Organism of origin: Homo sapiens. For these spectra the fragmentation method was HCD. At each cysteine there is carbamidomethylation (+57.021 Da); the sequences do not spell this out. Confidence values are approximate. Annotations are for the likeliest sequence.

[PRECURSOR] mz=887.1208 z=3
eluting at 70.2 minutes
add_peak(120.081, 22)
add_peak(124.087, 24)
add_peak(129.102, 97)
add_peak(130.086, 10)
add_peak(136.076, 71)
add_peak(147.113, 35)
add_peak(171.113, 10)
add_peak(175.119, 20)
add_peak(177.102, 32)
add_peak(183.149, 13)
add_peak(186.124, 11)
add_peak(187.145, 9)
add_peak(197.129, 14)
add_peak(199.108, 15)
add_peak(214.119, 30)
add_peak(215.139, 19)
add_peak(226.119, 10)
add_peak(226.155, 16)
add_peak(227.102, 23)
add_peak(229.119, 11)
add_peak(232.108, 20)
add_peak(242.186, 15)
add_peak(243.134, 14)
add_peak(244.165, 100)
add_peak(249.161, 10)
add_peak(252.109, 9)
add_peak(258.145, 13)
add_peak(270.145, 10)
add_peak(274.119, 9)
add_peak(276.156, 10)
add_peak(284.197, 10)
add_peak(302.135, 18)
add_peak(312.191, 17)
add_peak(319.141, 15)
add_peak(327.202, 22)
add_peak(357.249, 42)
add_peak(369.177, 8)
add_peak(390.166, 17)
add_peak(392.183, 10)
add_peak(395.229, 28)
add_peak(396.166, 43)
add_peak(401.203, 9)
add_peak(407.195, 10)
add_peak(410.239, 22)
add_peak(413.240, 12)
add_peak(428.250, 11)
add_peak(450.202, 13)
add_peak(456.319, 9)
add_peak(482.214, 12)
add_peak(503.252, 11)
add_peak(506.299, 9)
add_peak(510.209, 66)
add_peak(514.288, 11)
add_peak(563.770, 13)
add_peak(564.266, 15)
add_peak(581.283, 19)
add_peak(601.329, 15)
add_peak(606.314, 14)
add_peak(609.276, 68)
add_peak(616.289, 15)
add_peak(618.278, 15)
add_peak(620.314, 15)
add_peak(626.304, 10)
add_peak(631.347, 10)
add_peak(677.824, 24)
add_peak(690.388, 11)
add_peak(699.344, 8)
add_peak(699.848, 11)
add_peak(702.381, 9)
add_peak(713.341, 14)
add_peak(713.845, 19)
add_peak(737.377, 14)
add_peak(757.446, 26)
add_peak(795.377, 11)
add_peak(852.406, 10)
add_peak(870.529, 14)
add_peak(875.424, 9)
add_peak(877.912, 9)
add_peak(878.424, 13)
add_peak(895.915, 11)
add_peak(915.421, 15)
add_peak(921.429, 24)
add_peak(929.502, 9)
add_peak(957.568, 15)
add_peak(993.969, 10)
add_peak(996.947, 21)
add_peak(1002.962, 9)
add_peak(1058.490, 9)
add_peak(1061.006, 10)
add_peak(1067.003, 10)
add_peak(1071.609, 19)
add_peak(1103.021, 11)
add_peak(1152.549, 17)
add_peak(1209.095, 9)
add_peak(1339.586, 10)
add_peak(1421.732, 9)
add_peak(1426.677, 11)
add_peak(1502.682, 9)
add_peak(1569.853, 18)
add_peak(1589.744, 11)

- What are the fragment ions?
  147.113 = y1, 244.165 = y2, 357.249 = y3, 456.319 = y4, 757.446 = y7, 870.529 = y8, 957.568 = y9, 1071.609 = y10, 396.166 = b3, 510.209 = b4, 609.276 = b5, 737.377 = b6, 563.770 = b9^2+, 620.314 = b10^2+, 677.824 = b11^2+, 713.341 = b12^2+, 1067.003 = b18^2+, 129.102 = y1-H2O, 130.086 = y1-NH3, 226.155 = y2-H2O, 993.969 = b17-NH3^2+, 1058.490 = b18-NH3^2+, 482.214 = a4, 581.283 = a5, 284.197 = int. AVL, 302.135 = int. TEA, 390.166 = int. PEY, 392.183 = int. YLD, 401.203 = int. TEAV, 413.240 = int. EAVL, 503.252 = int. PEYL, 618.278 = int. PEYLD, 120.081 = immonium F, 136.076 = immonium Y, 564.266 = b9^2+ M+1, 713.845 = b12^2+ M+1

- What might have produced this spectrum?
  (-17.03)-QFHNVKPEYLDAYNSLTEAVLPK
Match probability: 0.99
Also possible: none in contention

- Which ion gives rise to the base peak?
  Identity of m/z 244.165: y2 - the last 2 residues (PK), charge 1+.